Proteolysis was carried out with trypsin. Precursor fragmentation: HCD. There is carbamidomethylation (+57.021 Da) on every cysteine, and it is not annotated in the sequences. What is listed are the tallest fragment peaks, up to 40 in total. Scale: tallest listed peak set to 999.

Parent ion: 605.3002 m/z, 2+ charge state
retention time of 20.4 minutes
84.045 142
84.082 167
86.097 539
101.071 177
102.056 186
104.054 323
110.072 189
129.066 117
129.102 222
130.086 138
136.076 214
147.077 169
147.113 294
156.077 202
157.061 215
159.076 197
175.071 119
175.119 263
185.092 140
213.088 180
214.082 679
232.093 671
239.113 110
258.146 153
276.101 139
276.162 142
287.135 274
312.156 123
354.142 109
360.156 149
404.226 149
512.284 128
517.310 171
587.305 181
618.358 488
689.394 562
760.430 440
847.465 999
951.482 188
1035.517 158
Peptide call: SSGMSAATLQTR
Match confidence: almost certain
Precursor mass error: +3.2 ppm
Share of listed intensity explained: 65%
Backbone bonds with an ion: 9 of 11
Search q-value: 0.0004
Peptide ends: one end was not made by the enzyme
Marked peaks: 84.045 immonium Q-NH3, 86.097 immonium L/I, 101.071 immonium Q, 104.054 immonium M, 147.077 a2, 157.061 b2-H2O, 159.076 int. SA, 175.071 b2, 175.119 y1, 214.082 b3-H2O, 232.093 b3, 276.101 int. SGM, 404.226 y3, 517.310 y4, 618.358 y5, 689.394 y6, 760.430 y7, 847.465 y8, 1035.517 y10